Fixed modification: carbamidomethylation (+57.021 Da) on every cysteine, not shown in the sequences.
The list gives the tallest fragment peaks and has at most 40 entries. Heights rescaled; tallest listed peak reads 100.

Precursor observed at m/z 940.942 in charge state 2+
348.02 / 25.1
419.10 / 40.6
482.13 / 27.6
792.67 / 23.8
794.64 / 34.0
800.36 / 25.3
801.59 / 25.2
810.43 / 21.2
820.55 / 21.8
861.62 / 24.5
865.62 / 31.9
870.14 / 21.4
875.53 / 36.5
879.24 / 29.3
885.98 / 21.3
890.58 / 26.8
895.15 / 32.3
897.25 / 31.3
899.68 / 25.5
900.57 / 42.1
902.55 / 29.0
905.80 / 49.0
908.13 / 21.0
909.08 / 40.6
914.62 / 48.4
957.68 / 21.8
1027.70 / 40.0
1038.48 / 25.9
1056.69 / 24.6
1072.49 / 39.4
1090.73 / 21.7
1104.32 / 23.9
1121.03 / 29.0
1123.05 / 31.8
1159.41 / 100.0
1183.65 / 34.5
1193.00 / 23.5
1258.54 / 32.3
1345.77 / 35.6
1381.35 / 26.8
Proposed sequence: no confident match

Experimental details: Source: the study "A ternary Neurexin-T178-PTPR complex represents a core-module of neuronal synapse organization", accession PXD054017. Species listed for the study: Mus musculus and Rattus norvegicus. enzyme=trypsin. The technique used to fragment the peptides was CID. Fragment m/z values are accurate only to about 0.5.